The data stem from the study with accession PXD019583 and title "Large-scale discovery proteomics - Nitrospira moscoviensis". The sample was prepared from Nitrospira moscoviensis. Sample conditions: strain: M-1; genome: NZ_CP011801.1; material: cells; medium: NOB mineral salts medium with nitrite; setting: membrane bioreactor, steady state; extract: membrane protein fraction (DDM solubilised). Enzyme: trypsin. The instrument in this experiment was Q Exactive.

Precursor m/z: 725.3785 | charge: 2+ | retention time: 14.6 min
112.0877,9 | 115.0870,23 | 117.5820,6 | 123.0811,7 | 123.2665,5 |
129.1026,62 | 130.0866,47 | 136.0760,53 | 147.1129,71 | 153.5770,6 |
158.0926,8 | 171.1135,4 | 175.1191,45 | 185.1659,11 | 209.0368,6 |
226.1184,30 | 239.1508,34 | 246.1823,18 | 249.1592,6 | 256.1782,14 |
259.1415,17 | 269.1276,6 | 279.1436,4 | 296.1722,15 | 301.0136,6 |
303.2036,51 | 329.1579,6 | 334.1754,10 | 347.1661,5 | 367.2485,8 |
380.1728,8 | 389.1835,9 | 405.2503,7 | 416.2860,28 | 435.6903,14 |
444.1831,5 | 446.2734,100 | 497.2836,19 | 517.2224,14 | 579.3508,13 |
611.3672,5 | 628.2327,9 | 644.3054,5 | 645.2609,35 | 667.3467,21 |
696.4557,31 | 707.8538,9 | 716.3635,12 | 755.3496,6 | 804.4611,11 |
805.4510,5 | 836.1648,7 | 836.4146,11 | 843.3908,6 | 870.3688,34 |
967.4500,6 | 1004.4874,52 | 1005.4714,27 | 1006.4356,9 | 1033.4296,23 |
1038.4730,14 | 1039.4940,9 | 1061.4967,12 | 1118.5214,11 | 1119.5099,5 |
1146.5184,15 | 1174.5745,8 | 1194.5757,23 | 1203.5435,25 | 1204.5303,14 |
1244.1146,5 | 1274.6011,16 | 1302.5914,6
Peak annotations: y1 +R at 175.1191; y4 +GLT at 446.2734; y8 at 836.4146; y9 +M at 967.4500; y10 +A at 1038.4730; y12 +GV at 1194.5757; b2 +VR at 256.1782; b10 at 1004.4874; b11 +G at 1061.4967; b12 +L at 1174.5745; y1-NH3 at 158.0926; y2-NH3 at 259.1415; b2-NH3 at 239.1508; b3-NH3 at 296.1722; parent-H2O++ at 716.3635; int VAMS at 389.1835; immonium R-NH3 at 112.0877
Putative IDs:
  VRGVAMSSTDGLTR [very strong, 99%]
Mods: none
Formula: C58H104N20O21S
Calculated mass: 1448.7406 Da
Precursor mass error: +1.3 ppm
Protein match: ATP synthase subunit beta (atpD, A0A0K2G7Z8)
Species: Nitrospira moscoviensis
Residues whose order the peaks leave open: V1-R2, G3-V4, S7-D10